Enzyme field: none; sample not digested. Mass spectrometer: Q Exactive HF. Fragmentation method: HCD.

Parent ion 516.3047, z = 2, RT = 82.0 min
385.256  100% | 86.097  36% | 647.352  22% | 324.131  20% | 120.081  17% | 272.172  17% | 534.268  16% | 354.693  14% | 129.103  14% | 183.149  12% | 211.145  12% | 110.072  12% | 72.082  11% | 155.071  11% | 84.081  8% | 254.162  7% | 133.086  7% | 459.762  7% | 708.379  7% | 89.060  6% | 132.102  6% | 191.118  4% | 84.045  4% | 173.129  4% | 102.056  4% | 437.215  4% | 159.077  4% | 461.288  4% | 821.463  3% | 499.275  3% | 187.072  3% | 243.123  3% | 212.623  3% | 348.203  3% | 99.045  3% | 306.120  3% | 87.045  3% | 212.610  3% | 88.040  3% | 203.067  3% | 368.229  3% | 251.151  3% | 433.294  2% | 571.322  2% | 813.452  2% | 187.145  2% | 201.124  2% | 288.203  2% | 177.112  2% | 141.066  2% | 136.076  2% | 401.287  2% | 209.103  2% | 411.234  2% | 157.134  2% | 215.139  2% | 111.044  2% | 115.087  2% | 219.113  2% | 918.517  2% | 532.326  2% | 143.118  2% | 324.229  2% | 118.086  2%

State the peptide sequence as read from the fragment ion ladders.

The uncharged mass of the precursor at m/z 516.3047 (2+) is 1030.595 Da.

y ladder, starting at 19.018 for water plus a proton, read from the C-terminus:
y1 132.102: +113.084 = L/I
y2 288.203: +156.101 = R
y3 385.256: +97.053 = P
y(n) 571.322: +186.066 = a mass that would fit W, or A + D, or E + G
y(n) 708.379: +137.057 = H
y(n) 821.463: +113.084 = L/I
y(n) 918.517: +97.054 = P
MH+ exceeds the last y ion by 113.09, corresponding to L/I

Beginning at a proton (1.007), read the b ions from the N-terminus:
b2 211.145: +210.138 = a mass that would fit L/I + P
b3 324.229: +113.084 = L/I
b4 461.288: +137.059 = H
b5 532.326: +71.038 = A
b6 647.352: +115.026 = D
Taking water and the last b ion from MH+ leaves 366.24 = a stretch that the mass alone does not identify

Result: IPIHADPRL, 1030.592 Da (calculated). The mass differences alone cannot distinguish L from I.

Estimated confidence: 99%
Interpreted peaks:
m/z 86.097: imm. L/I
m/z 88.040: imm. D
m/z 110.072: imm. H
m/z 132.102: y1+
m/z 159.077: internal-AD-CO
m/z 183.149: a2+
m/z 187.072: internal-AD
m/z 209.103: internal-HA
m/z 211.145: b2+
m/z 251.151: internal-IH
m/z 254.162: internal-PR
m/z 288.203: y2+
m/z 324.131: internal-HAD
m/z 324.229: b3+
m/z 348.203: internal-PIH
m/z 354.693: y6++
m/z 368.229: y3-NH3+
m/z 385.256: y3+
m/z 411.234: y7++
m/z 433.294: a4+
m/z 437.215: internal-IHAD
m/z 459.762: y8++
m/z 461.288: b4+
m/z 532.326: b5+
m/z 534.268: internal-PIHAD
m/z 571.322: y5+
m/z 647.352: b6+
m/z 708.379: y6+
m/z 821.463: y7+
m/z 918.517: y8+